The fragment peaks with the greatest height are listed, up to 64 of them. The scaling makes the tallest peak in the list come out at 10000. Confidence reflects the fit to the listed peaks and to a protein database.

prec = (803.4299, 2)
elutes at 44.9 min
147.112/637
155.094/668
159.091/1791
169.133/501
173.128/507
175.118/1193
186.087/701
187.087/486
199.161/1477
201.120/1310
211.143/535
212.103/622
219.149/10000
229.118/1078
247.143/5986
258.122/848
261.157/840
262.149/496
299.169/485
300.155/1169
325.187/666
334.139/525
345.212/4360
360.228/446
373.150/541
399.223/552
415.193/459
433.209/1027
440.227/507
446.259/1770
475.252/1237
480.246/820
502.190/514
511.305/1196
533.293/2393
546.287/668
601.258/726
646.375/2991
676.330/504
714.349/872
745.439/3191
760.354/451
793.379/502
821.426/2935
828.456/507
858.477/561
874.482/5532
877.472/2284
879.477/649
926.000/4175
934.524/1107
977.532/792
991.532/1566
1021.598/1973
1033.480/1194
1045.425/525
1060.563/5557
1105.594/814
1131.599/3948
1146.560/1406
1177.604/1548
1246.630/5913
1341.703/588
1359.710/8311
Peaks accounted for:
- y(1) +K, 147.112
- y(3) +PT, 345.212
- y(4) +T, 446.259
- y(5) +S, 533.293
- y(6) +L, 646.375
- y(7) +V, 745.439
- y(8) +E, 874.482
- y(9) +W, 1060.563
- y(10) +A, 1131.599
- y(11) +D, 1246.630
- y(12) +L, 1359.710
- b(2) +FV, 247.143
- b(3) +L, 360.228
- b(4) +D, 475.252
- b(5) +A, 546.287
- y(12)-H2O, 1341.703
- a(2), 219.149
- internal LD, 229.118
- internal AW, 258.122
- internal LDA, 300.155
- internal DAW, 373.150
- internal VLDA, 399.223
- internal WEV, 415.193
- internal DAWE, 502.190
- Imm-W, 159.091
Best hit: FVLDAWEVLSTPTK
Match confidence: 99%
Modifications: none; Formula: C76H116N16O22; Calculated monoisotopic mass: 1604.8450 Da; Matched intensity: 64%; Cleavages seen: 11 of 13

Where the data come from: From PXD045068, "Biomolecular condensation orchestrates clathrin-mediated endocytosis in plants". This sample is of Arabidopsis thaliana origin. Recorded for this sample: strain: PSB-D; material: cell suspension culture. Peptides were generated by digestion with trypsin. The mass spectrometer was Q Exactive.